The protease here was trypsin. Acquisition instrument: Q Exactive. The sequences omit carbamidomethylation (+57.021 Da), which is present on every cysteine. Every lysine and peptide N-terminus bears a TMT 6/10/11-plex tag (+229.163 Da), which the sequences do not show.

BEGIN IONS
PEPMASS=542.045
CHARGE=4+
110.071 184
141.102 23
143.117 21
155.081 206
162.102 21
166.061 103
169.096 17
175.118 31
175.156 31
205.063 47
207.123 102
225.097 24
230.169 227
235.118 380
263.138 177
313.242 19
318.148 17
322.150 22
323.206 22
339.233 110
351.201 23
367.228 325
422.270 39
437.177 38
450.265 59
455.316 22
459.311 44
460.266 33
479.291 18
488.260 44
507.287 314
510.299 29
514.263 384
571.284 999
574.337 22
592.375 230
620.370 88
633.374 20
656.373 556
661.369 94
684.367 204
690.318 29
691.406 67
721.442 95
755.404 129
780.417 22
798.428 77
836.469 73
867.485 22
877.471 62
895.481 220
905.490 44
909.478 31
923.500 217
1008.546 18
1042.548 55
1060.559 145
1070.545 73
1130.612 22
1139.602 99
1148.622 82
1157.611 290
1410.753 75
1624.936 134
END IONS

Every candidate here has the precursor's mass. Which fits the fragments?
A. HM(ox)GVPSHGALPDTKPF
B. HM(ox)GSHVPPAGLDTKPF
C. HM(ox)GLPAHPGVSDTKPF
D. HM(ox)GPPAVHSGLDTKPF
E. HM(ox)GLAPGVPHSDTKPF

E, namely HM(ox)GLAPGVPHSDTKPF.

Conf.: 98%
Labelled peaks:
263.14	y2 +PF
721.44	y4 +TK
836.47	y5 +D
923.50	y6 +S
1060.56	y7 +H
1157.61	y8 +P
1410.75	y11 +PGV
367.23	b1 +H
514.26	b2 +M(ox)
571.28	b3 +G
684.37	b4 +L
755.40	b5 +A
909.48	b7 +PG
1008.55	b8 +V
905.49	y6-18
1042.55	y7-18
1139.60	y8-18
450.27	b2-64
507.29	b3-64
620.37	b4-64
691.41	b5-64
339.23	a1
656.37	a4
141.10	internal AP-28
155.08	internal PG
169.10	internal AP
205.06	internal M(ox)G
207.12	internal PH-28
225.10	internal HS
235.12	internal PH
318.15	internal M(ox)GL
322.15	internal PHS
351.20	internal PGVP
437.18	internal PHSD
455.32	internal KP
459.31	internal TK
488.26	internal PGVPH
574.34	internal DTK
661.37	internal SDTK
895.48	internal PHSDTK
110.07	H immonium
230.17	cleaved tag